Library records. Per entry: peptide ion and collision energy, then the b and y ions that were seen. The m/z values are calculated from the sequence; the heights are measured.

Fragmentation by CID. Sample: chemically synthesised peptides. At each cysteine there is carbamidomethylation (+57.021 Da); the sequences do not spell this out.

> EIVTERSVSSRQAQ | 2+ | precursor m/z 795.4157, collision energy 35
243.1339 3 b2
342.2024 3 b3
346.1721 3 y3
443.2500 3 b4
501.2667 11 b9^2+
502.2732 4 y4
509.7730 51 y9^2+
572.2926 3 b5
589.3052 7 y5
622.8333 25 b11^2+
624.8182 8 y11^2+
674.3524 8 y12^2+
676.3373 20 y6
686.8626 18 b12^2+
722.3812 55 b13^2+
728.3937 11 b6
730.8944 100 y13^2+
775.4057 11 y7
815.4258 4 b7
862.4377 35 y8
914.4942 11 b8
1001.5262 17 b9
1088.5582 4 b10
1244.6593 1 b11

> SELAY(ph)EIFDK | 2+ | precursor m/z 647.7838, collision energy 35
217.0819 17 b2
262.1397 6 y2
326.1711 2 y5^2+
330.1660 15 b3
401.2031 9 b4
409.2082 14 y3
483.2044 6 y7^2+
522.2922 5 y4
539.7465 100 y8^2+
604.2678 3 y9^2+
773.2753 4 b6
886.3594 9 b7
894.3645 40 y6
965.4016 57 y7
1033.4279 11 b8
1078.4856 44 y8
1148.4547 8 b9

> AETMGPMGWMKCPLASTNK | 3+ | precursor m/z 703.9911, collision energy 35
201.0870 2 b2
302.1347 5 b3
365.7083 4 y7^2+
433.1751 3 b4
445.7237 4 y8^2+
449.2354 3 y4
490.1966 3 b5
509.7711 5 y9^2+
520.2725 5 y5
575.2914 8 y10^2+
587.2494 2 b6
610.7667 2 b11^2+
633.3566 6 y6
668.3311 11 y11^2+
690.7820 6 b12^2+
696.8417 4 y12^2+
718.2899 2 b7
730.4094 16 y7
739.3084 3 b13^2+
762.3620 2 y13^2+
775.3113 4 b8
795.8504 4 b14^2+
810.8884 31 y14^2+
831.3690 3 b15^2+
839.3991 63 y15^2+
874.8850 2 b16^2+
890.4400 9 y8
904.9194 23 y16^2+
925.4088 2 b17^2+
955.4432 100 y17^2+
961.3906 2 b9
982.4303 5 b18^2+
1018.5350 2 y9
1019.9645 3 y18^2+
1092.4312 2 b10

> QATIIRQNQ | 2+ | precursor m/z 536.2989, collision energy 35
200.1030 3 b2
261.1194 2 y2
301.1506 2 b3
386.2272 4 y6^2+
389.1779 4 y3
406.2429 2 b7^2+
414.2347 4 b4
436.7511 3 y7^2+
463.2643 21 b8^2+
472.2696 9 y8^2+
527.3188 100 b5
545.2791 27 y4
658.3631 23 y5
683.4199 3 b6
771.4471 5 y6
811.4785 3 b7
872.4948 10 y7
925.5214 11 b8

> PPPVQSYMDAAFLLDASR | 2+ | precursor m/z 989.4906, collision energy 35
333.1881 6 y3
391.2340 2 b4
448.2150 3 y4
519.2925 3 b5
561.2991 4 y5
674.3832 5 y6
821.4516 8 y7
892.4887 17 y8
900.4284 2 b8
940.9642 100 y17^2+
963.5258 22 y9
1015.4553 11 b9
1078.5527 7 y10
1157.5295 2 b11
1209.5933 10 y11
1304.5980 1 b12
1372.6566 6 y12
1459.6886 9 y13
1587.7472 3 y14
1645.7931 4 b15
1783.8683 5 y16

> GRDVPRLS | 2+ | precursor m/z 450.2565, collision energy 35
214.1299 9 b2
214.6162 2 b4^2+
219.1339 3 y2
236.6475 7 y4^2+
263.1426 2 b5^2+
329.1568 52 b3
341.1932 100 b6^2+
375.2350 12 y3
397.7352 25 b7^2+
421.7458 4 y7^2+
428.2252 28 b4
472.2878 35 y4
525.2780 2 b5
571.3562 62 y5
686.3832 30 y6